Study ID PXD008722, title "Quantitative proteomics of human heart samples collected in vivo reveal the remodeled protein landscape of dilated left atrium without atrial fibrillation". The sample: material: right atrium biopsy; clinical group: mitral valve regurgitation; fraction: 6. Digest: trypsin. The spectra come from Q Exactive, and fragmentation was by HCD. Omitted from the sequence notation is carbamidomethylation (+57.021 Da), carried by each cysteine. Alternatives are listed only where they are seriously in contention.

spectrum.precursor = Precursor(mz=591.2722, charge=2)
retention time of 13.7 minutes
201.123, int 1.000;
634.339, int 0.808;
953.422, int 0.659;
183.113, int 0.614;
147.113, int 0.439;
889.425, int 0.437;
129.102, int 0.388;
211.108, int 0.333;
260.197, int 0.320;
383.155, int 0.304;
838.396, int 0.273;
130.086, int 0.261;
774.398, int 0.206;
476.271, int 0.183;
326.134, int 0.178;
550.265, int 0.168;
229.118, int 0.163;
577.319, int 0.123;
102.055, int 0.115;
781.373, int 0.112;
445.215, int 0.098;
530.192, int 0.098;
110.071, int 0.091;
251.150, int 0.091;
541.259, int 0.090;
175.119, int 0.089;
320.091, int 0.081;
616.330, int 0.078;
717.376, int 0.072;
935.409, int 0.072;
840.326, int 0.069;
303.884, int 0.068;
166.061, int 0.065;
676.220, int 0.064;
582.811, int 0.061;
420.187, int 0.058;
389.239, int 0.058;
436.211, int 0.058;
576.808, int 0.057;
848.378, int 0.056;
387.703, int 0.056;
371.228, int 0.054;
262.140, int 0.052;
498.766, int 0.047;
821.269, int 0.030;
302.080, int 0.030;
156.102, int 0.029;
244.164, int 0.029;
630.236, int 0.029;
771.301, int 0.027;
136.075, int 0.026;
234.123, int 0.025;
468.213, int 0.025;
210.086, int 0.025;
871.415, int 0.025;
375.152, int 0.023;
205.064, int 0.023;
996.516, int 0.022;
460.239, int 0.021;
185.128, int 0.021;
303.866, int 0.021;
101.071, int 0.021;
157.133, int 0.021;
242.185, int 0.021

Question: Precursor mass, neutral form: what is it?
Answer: The expression (m/z − 1.00728) × 2 evaluates to 1180.530 Da.

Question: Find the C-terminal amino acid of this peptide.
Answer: That is lysine (K).

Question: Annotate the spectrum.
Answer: 147.113 [y1], 260.197 [y2], 389.239 [y3], 476.271 [y4], 577.319 [y5], 634.339 [y6], 781.373 [y7], 838.396 [y8], 953.422 [y9], 229.118 [b2], 129.102 [y1-H2O], 130.086 [y1-NH3], 242.185 [y2-H2O], 371.228 [y3-H2O], 616.330 [y6-H2O], 717.376 [y7-CH4SO], 774.398 [y8-CH4SO], 889.425 [y9-CH4SO], 935.409 [y9-H2O], 468.213 [y9-H2O++], 211.108 [b2-H2O], 326.134 [b3-H2O], 383.155 [b4-H2O], 530.192 [b5-H2O], 102.055 [a1], 201.123 [a2], 205.064 [internal GM[Oxidation]], 320.091 [internal DGM[Oxidation]], 375.152 [internal GTSE]

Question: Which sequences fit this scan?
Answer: EVDGM[Oxidation]GTSEIK (0.99)

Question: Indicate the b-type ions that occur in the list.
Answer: b2.